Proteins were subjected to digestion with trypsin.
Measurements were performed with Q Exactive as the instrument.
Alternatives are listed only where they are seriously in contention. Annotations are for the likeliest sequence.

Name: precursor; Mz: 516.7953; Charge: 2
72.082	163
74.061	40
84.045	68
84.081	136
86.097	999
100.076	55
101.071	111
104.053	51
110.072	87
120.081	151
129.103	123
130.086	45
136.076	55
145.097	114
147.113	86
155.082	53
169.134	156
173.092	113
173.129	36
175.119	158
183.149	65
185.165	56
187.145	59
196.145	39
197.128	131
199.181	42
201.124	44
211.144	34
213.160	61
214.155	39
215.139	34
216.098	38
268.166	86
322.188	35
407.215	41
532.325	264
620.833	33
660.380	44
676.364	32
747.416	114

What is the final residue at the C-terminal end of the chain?
Arginine, R.

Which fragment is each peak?
175.119: y1
322.188: y2
532.325: y4
660.380: y5
747.416: y6
173.092: b2
155.082: b2-H2O
268.166: b3-H2O
145.097: a2
173.129: LS-CO internal
183.149: PL-CO internal
187.145: TL-CO internal
197.128: TL-H2O internal
201.124: LS internal
211.144: PL internal
215.139: TL internal
216.098: SQ internal
74.061: imm T
84.045: imm Q-NH3
86.097: imm L/I
101.071: imm Q
120.081: imm F

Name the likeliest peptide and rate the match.
ATLSQPLFR (prob. 0.99)